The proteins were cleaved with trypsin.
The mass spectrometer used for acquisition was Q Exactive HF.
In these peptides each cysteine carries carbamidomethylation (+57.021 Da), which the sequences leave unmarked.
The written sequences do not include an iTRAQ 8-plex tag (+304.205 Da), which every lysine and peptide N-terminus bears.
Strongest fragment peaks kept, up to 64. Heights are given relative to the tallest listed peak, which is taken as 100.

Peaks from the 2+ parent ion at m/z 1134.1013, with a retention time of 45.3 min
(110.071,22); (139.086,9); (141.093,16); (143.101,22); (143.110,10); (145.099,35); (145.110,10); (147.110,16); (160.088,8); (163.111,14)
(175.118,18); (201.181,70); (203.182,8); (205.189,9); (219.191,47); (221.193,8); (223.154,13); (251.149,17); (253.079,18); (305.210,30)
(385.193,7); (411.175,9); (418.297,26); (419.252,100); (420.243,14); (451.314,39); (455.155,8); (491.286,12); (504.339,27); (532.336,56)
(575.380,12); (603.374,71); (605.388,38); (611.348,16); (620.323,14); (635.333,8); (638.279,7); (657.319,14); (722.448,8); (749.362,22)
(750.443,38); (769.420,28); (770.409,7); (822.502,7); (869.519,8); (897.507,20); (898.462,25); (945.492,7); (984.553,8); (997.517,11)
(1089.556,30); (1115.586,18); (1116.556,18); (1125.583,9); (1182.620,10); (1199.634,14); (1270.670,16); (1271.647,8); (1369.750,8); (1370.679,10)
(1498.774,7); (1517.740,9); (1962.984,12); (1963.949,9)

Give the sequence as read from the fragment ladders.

A neutral mass of 2266.188 Da follows from the precursor at m/z 1134.1013 with charge 2+.

Reading the y ions from the C-terminus, with water plus a proton (19.018) as the start:
y1 451.314: +432.296 = K(+304.21)
y2 611.348: +160.034 = C(+57.02)
y4 769.420: +158.072 = possibly A + S, or G + T (order not shown)
y5 898.462: +129.042 = E
y6 997.517: +99.055 = V
y? 1370.679: +373.162 = a gap, not read here
y? 1517.740: +147.061 = F
What is left from the last y ion to MH+: 749.46 = a gap, not read here

b ions in order from the N-terminus, measured from a proton (1.007):
b1 419.252: +418.245 = N with the terminal +304.21
b2 532.336: +113.084 = L/I
b3 603.374: +71.038 = A
b4 750.443: +147.069 = F
b5 897.507: +147.064 = F
b6 984.553: +87.046 = S
b8 1199.634: +215.081 = possibly N + T, or Q + S (order not shown)
b9 1270.670: +71.036 = A
b10 1369.750: +99.080 = V
b11 1498.774: +129.024 = E

Combined: NLAFFS[gap 215.081]AVE[gap 158.072]CK. These steps give only the mass of each gap. Mass does not tell L from I, so L stands for either.

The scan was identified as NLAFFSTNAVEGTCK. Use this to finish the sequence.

215.081 Da is TN, whose residues add up to 215.091.
158.072 Da is GT, whose residues add up to 158.069.
Peptide mass: 2266.188 Da (calculated).

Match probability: 99%
Peaks accounted for:
| m/z | ion |
|---|---|
| 305.210 | tag ion |
| 419.252 | b1 |
| 451.314 | y1 |
| 504.339 | a2 |
| 532.336 | b2 |
| 575.380 | a3 |
| 603.374 | b3 |
| 611.348 | y2 |
| 722.448 | a4 |
| 750.443 | b4 |
| 769.420 | y4 |
| 869.519 | a5 |
| 897.507 | b5 |
| 898.462 | y5 |
| 984.553 | b6 |
| 997.517 | y6 |
| 1125.583 | p-17(2+) |
| 1182.620 | y8 |
| 1199.634 | b8 |
| 1270.670 | b9 |
| 1369.750 | b10 |
| 1370.679 | y10 |
| 1498.774 | b11 |
| 1517.740 | y11 |